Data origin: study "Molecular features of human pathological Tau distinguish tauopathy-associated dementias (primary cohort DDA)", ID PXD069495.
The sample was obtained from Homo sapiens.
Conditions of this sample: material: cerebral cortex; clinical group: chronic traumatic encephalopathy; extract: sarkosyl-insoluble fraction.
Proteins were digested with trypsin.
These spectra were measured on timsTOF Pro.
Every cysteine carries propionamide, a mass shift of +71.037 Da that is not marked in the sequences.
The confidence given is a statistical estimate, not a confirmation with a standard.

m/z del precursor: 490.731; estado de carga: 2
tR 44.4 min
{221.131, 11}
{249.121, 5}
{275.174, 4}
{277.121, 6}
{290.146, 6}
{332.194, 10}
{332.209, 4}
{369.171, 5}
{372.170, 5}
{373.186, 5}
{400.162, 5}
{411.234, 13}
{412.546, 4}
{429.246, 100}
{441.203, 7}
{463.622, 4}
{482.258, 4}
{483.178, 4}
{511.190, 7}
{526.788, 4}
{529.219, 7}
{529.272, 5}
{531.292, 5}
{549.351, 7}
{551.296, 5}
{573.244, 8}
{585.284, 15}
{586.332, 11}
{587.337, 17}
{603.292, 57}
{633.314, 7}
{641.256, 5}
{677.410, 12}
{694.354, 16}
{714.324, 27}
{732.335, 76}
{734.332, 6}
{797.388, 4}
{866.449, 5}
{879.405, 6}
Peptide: TFECPGAGK, confident
Calculated mass: 979.4433 Da
Bonds covered: 6 of 8
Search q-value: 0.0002
Protein match: Protein kinase C gamma type (PRKCG, P05129)
Position in protein: 82-90
Measured neutral mass: 979.447 Da
Peptide ends: one end was not made by the enzyme
Assigned peaks:
{221.131, 11} = a_2
{249.121, 5} = b_2
{275.174, 4} = y_3
{277.121, 6} = internal FE
{290.146, 6} = unknown
{332.194, 10} = y_4
{332.209, 4} = unknown
{369.171, 5} = unknown
{372.170, 5} = unknown
{373.186, 5} = unknown
{400.162, 5} = internal CPGA
{411.234, 13} = unknown
{412.546, 4} = unknown
{429.246, 100} = y_5
{441.203, 7} = unknown
{463.622, 4} = unknown
{482.258, 4} = unknown
{483.178, 4} = unknown
{511.190, 7} = unknown
{526.788, 4} = unknown
{529.219, 7} = unknown
{529.272, 5} = unknown
{531.292, 5} = unknown
{549.351, 7} = unknown
{551.296, 5} = unknown
{573.244, 8} = unknown
{585.284, 15} = unknown
{586.332, 11} = unknown
{587.337, 17} = unknown
{603.292, 57} = y_6
{633.314, 7} = unknown
{641.256, 5} = unknown
{677.410, 12} = unknown
{694.354, 16} = unknown
{714.324, 27} = y_7-18
{732.335, 76} = y_7
{734.332, 6} = unknown
{797.388, 4} = unknown
{866.449, 5} = unknown
{879.405, 6} = y_8